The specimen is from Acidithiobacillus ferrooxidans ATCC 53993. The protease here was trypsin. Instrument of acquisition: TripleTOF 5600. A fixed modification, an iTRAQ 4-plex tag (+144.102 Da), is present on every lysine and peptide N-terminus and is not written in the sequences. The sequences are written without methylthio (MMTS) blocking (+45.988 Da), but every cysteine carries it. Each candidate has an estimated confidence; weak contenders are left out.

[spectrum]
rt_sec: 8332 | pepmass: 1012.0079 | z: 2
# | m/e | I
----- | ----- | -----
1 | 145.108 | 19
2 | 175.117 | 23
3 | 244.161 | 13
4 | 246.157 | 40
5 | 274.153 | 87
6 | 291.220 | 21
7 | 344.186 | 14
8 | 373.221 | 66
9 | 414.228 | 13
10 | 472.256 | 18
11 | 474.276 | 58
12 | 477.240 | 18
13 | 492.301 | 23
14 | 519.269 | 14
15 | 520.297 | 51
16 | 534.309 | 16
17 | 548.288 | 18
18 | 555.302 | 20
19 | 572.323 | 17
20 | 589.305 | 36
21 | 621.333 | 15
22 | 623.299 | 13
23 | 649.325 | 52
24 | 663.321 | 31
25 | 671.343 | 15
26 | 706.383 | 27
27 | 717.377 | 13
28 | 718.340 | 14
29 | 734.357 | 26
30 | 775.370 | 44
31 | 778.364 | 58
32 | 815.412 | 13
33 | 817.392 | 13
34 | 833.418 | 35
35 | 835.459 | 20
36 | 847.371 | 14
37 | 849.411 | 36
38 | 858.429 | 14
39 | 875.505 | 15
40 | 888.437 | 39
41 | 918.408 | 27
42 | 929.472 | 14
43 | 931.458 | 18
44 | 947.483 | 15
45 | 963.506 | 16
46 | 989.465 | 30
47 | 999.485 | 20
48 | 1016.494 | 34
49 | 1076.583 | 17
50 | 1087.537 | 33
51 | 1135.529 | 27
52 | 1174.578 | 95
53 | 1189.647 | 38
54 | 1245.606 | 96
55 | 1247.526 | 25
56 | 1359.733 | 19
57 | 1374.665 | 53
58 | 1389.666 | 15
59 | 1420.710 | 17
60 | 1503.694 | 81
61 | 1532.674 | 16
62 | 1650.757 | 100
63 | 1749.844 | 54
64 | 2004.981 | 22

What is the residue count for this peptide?
16 residues.

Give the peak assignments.
175.12 = y1 +R, 474.28 = y3 +LW, 589.31 = y4 +D, 718.34 = y5 +E, 775.37 = y6 +G, 888.44 = y7 +L, 1016.49 = y8 +Q, 1087.54 = y9 +A, 1174.58 = y10 +S, 1245.61 = y11 +A, 623.30 = y11++, 1374.67 = y12 +E, 1503.69 = y13 +E, 1650.76 = y14 +F, 1749.84 = y15 +V, 274.15 = b1 +E, 373.22 = b2 +V, 520.30 = b3 +F, 649.33 = b4 +E, 778.36 = b5 +E, 849.41 = b6 +A, 1135.53 = b9 +SAQ, 999.49 = y8-NH3, 817.39 = y14-NH3++, 918.41 = b7-H2O, 989.47 = b8-H2O, 1532.67 = b13-NH3, 246.16 = a1, 492.30 = a3, 621.33 = a4, 145.11 = tag ion

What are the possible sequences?
EVFEEASAQLGEDLWR (probable, 90%)